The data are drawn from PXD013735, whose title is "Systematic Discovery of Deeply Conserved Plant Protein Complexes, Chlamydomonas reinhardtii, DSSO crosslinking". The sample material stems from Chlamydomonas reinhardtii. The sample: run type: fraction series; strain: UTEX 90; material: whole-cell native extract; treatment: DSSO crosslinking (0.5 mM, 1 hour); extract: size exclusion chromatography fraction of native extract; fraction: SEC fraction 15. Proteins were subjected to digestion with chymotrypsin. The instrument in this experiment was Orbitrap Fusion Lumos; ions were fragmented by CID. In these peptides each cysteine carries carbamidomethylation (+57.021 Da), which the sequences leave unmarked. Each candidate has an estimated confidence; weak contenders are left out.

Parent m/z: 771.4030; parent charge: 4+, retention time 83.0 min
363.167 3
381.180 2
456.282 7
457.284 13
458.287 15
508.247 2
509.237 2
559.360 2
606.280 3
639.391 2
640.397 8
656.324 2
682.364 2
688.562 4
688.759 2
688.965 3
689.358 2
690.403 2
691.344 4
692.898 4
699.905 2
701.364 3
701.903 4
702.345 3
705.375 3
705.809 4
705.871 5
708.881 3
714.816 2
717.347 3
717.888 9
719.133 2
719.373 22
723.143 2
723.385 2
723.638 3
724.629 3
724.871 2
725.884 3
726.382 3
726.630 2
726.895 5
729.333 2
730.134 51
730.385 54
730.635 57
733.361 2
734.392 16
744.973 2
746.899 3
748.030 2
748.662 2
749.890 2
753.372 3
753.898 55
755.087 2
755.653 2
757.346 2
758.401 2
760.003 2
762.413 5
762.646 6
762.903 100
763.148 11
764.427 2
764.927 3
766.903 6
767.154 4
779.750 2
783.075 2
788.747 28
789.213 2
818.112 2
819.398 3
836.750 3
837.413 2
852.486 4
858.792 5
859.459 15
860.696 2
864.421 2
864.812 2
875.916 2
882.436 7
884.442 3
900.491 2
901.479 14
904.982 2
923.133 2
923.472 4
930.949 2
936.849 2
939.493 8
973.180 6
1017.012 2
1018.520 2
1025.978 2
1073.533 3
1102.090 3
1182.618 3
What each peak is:
381.180: y3 +NTF
509.237: y4 +Q
719.373: y6 +PL
882.436: y7 +Y
559.360: b5
699.905: b13²⁺
764.427: b14²⁺ +E
734.392: b20³⁺
1182.618: b21²⁺ +Y
788.747: b21³⁺
858.792: b23³⁺ +PL
901.479: b24³⁺ +Q
939.493: b25³⁺ +N
973.180: b26³⁺ +T
363.167: y3-H2O
701.364: y6-H2O
702.345: y6-NH3
864.421: y7-H2O
639.391: b6-NH3
766.903: precursor-H2O⁴⁺
767.154: precursor-NH3⁴⁺
764.927: b14²⁺ M+1
Peptide call: VAKFIPESIGKDIEKSCQGIYPLQNTF
P(correct): 90%
Elemental formula: C140H220N34O42S; Monoisotopic mass: 3081.5845 Da; Precursor mass error: -0.5 ppm; Backbone bonds with an ion: 9 of 26; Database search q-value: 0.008; From protein: Small ribosomal subunit protein eS1 (CHLREDRAFT_168484, A8HS48); Location: 185-211; Species: Chlamydomonas reinhardtii; Precursor neutral mass: 3081.583 Da; Order not fixed by the main ion series: V1-I5, P6-I13, K15-I20, P22-L23